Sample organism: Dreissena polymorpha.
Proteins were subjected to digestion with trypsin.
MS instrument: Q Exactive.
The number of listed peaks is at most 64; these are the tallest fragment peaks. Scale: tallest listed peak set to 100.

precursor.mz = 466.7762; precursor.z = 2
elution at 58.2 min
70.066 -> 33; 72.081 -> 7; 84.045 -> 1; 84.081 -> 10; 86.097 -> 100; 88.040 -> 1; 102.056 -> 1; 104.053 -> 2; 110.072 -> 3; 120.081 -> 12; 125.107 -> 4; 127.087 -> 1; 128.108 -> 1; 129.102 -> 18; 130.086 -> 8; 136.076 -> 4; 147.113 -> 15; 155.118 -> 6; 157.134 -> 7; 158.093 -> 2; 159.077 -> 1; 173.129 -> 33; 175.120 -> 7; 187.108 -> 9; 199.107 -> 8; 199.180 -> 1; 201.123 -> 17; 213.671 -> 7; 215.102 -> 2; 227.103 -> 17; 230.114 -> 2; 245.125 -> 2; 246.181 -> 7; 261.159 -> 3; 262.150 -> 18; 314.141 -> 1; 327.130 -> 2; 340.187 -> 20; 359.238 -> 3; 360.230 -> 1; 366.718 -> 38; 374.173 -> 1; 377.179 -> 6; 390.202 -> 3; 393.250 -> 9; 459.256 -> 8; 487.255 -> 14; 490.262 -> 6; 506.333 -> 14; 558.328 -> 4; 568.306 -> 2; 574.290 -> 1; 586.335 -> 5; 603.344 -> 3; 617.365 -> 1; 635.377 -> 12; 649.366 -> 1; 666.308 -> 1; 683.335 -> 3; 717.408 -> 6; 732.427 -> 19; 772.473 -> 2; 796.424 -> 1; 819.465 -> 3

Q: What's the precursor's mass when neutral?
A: With 1.00728 as the proton mass, (m/z − 1.00728) × 2 = 931.538 Da.

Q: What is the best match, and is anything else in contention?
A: LSPELFVK
Confidence: very high, 99%
Runners-up: none

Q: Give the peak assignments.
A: P immonium at 70.066 | V immonium at 72.081 | E-H2O immonium at 84.045 | K-NH3 immonium at 84.081 | L/I immonium at 86.097 | E immonium at 102.056 | F immonium at 120.081 | y1-H2O at 129.102 | y1-NH3 at 130.086 | y1 at 147.113 | a2 at 173.129 | int. PE-CO at 199.107 | b2 at 201.123 | int. PE at 227.103 | y2 at 246.181 | int. LF at 261.159 | int. PEL at 340.187 | int. LFV at 360.230 | y6 2+ at 366.718 | int. ELF at 390.202 | y3 at 393.250 | int. PELF at 487.255 | y4 at 506.333 | y5-H2O at 617.365 | y5 at 635.377 | y6 at 732.427 | y7 at 819.465

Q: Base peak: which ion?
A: You are looking at L/I immonium at m/z 86.097, which corresponds to the immonium ion of leucine or isoleucine.

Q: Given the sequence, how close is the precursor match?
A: Since the calculated m/z is 466.7762, the error works out to 0.0 ppm.